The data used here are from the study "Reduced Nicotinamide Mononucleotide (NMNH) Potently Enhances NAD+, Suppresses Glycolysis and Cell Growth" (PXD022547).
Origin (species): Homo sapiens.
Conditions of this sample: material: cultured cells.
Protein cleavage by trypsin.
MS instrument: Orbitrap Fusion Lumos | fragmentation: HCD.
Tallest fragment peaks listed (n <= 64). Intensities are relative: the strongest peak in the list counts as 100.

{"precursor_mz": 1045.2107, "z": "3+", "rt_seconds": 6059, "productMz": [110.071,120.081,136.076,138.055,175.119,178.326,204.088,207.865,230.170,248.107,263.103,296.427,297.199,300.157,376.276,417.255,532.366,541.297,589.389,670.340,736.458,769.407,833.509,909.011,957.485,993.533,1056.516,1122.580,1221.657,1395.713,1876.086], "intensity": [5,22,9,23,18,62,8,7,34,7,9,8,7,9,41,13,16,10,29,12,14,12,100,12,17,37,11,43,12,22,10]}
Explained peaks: 376.276 = y_1 | 532.366 = y_3 | 589.389 = y_4 | 736.458 = y_5 | 833.509 = y_6 | 417.255 = y_6^2 | 993.533 = y_7 | 1122.580 = y_8 | 1221.657 = y_9 | 1395.713 = y_11 | 300.157 = b_3 | 541.297 = b_5 | 670.340 = b_6 | 769.407 = b_7 | 957.485 = b_9 | 120.081 = F immonium | 230.170 = whole tag
What it could be:
1) VAEQLEVGMVGVNEGLISSVEC(+57.02)PFGGVK(+229.16) - 99%
Mods: carbamidomethylation on C22 and a TMT 6/10/11-plex tag on K28; Theoretical neutral mass: 3132.6038 Da; Precursor error: +2.1 ppm; Bond coverage: 14 of 27; From protein: Succinate-semialdehyde dehydrogenase, mitochondrial (ALDH5A1, P51649); Species: Homo sapiens; Precursor neutral mass: 3132.610 Da; Residues whose order the peaks leave open: V1-E3, Q4-L5, G8-M9, V10-I17, G26-V27